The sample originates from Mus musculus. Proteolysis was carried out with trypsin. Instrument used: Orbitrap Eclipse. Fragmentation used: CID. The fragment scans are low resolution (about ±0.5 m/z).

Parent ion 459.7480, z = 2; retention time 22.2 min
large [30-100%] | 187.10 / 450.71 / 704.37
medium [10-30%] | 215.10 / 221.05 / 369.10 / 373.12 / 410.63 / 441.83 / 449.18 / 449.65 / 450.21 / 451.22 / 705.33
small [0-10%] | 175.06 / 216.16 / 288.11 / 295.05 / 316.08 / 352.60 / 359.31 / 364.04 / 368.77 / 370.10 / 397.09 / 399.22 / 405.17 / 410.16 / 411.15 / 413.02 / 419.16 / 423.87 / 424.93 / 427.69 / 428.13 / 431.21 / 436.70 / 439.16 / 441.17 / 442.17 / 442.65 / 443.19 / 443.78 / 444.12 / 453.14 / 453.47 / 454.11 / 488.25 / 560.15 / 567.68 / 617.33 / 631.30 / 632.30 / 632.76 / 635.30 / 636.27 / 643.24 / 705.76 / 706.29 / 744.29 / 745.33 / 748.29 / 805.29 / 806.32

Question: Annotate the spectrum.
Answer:
  175.06 y1
  288.11 y2
  359.31 y3
  488.25 y4
  617.33 y5
  704.37 y6
  215.10 b2
  431.21 b4
  560.15 b5
  631.30 b6
  744.29 b7
  187.10 a2
  450.71 precursor-H2O^2
  705.33 y6 iso1
  745.33 b7 iso1

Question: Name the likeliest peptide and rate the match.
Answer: TLSEEAIR (very strong)

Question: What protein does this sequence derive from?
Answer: Rootletin (Crocc, Q8CJ40), residues 895 to 902.